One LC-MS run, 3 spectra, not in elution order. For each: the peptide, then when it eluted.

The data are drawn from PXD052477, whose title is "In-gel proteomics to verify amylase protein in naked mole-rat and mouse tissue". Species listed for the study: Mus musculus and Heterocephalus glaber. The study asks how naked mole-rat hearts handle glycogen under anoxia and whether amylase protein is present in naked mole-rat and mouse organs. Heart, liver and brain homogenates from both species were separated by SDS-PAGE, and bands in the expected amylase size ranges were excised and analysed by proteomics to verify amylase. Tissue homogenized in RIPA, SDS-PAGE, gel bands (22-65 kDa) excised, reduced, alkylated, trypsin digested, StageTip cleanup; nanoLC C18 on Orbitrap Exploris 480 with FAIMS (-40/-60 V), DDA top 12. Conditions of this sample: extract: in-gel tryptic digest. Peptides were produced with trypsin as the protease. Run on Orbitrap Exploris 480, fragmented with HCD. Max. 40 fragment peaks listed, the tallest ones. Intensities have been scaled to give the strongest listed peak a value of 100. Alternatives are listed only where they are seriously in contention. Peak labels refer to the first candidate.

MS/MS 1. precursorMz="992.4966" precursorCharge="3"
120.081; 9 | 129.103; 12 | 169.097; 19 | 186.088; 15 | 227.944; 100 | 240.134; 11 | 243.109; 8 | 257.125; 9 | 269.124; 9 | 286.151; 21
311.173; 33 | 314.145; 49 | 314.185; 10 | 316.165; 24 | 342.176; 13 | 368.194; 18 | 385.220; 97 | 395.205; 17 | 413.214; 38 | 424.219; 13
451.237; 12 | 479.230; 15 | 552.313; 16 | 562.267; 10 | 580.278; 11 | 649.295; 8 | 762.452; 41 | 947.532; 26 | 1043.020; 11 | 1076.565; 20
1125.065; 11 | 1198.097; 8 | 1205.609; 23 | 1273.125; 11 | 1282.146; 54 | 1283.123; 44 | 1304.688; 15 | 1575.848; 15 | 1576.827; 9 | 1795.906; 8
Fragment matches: 120.081 [immonium F], 129.103 [y1-H2O], 169.097 [PA internal], 186.088 [b3], 243.109 [GGAG internal], 257.125 [b4], 286.151 [a5], 314.145 [b5], 316.165 [PAF internal], 385.220 [a6], 395.205 [b6-H2O], 413.214 [b6], 424.219 [y3], 479.230 [PAFY internal], 552.313 [y4], 580.278 [PAFYT internal], 762.452 [y6], 947.532 [y9], 1043.020 [y20 2+], 1076.565 [y10], 1198.097 [y22 2+], 1205.609 [y11], 1273.125 [y24-H2O 2+], 1282.146 [y24 2+], 1304.688 [y12], 1575.848 [y15], 1795.906 [y17]
Best candidate: AGGAGVPAFYTSTGYGTLVQ[Deamidated]EGGAPIKYNK
Chance of being right: 0.99
RT: 44.3 min

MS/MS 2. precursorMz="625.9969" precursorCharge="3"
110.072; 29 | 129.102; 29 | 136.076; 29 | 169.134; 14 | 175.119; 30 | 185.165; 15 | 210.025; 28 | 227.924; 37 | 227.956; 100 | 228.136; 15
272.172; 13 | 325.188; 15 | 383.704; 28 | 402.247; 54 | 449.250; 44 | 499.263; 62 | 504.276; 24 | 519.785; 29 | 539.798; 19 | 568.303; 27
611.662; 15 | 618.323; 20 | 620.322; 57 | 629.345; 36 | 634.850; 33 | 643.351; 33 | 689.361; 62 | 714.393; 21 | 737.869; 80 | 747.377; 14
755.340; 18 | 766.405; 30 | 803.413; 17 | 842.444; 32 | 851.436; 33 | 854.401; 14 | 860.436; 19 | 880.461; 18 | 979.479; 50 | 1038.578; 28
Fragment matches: 136.076 [immonium Y], 175.119 [y1], 228.136 [NL internal], 402.247 [y3], 449.250 [b7 2+], 499.263 [b4], 568.303 [y9 2+], 618.323 [y5], 620.322 [parent-NH3 3+], 689.361 [y11 2+], 737.869 [b12 2+], 803.413 [y13 2+], 851.436 [b14 2+], 860.436 [y14 2+], 880.461 [b7-NH3], 979.479 [y8]
Best candidate: RNLDIERPTYTN[Deamidated]LNR
Chance of being right: 0.99
RT: 31.6 min

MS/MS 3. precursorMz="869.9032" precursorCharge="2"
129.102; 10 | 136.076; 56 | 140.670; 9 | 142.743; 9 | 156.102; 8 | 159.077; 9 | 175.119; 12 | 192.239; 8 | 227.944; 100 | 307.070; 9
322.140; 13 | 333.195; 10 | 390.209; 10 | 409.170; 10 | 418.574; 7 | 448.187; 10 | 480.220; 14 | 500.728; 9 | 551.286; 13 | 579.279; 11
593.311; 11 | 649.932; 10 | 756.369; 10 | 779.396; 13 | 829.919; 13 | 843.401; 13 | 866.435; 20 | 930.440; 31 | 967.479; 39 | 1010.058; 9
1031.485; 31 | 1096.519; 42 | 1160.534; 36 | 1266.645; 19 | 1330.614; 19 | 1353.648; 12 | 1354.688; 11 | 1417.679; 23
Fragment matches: 136.076 [immonium Y], 159.077 [b2], 175.119 [y1], 322.140 [b3], 333.195 [y3], 409.170 [b4], 448.187 [b5-H2O], 480.220 [y4], 551.286 [a6], 579.279 [b6], 593.311 [y5], 756.369 [y6], 843.401 [y7], 866.435 [y8-CH4SO], 930.440 [y8], 1031.485 [y9], 1160.534 [y10], 1330.614 [y12], 1417.679 [y13]
Best candidate: SAYSGLQ[Deamidated]TSSYLM[Oxidation]SAR
Chance of being right: 0.99
RT: 38.1 min